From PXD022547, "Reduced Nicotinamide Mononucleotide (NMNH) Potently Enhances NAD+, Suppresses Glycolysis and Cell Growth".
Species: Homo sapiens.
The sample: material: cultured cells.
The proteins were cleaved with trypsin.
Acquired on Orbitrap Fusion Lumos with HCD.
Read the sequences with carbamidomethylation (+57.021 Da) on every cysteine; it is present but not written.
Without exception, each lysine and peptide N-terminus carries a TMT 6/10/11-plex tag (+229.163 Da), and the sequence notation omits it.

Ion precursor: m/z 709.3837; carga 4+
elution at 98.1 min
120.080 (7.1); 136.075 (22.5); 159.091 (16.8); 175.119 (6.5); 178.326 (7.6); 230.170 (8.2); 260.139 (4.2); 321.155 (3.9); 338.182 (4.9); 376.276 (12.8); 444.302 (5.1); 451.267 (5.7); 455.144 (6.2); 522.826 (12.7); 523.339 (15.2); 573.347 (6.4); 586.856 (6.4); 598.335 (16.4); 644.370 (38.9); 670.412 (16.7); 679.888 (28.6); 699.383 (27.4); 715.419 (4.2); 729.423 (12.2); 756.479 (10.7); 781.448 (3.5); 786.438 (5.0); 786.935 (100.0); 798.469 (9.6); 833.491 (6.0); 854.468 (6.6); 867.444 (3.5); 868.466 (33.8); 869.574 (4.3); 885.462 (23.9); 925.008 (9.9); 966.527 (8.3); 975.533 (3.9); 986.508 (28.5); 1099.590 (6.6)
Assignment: TIENKQDAVDYLTWTFLYR
ID confidence: very strong, 99%
Next best: none found
Formula: C126[13C]8H202N28[15N]2O37
Share of listed intensity explained: 80%
Cleavages seen: 16 of 18
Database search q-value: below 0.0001
Residues whose order the peaks leave open: T1-I2, N4-K5
Assignments:
120.080 (7.1) F immonium; 136.075 (22.5) Y immonium; 159.091 (16.8) W immonium; 175.119 (6.5) y1; 178.326 (7.6) ?; 230.170 (8.2) intact tag; 260.139 (4.2) ?; 321.155 (3.9) y2-NH3; 338.182 (4.9) y2; 376.276 (12.8) ?; 444.302 (5.1) b2; 451.267 (5.7) y3; 455.144 (6.2) ?; 522.826 (12.7) b5++; 523.339 (15.2) ?; 573.347 (6.4) b3; 586.856 (6.4) b6++; 598.335 (16.4) y4; 644.370 (38.9) b7++; 670.412 (16.7) ?; 679.888 (28.6) b8++; 699.383 (27.4) y5; 715.419 (4.2) ?; 729.423 (12.2) b9++; 756.479 (10.7) ?; 781.448 (3.5) ?; 786.438 (5.0) ?; 786.935 (100.0) b10++; 798.469 (9.6) ?; 833.491 (6.0) ?; 854.468 (6.6) ?; 867.444 (3.5) y6-H2O; 868.466 (33.8) b11++; 869.574 (4.3) ?; 885.462 (23.9) y6; 925.008 (9.9) b12++; 966.527 (8.3) b13-H2O++; 975.533 (3.9) b13++; 986.508 (28.5) y7; 1099.590 (6.6) y8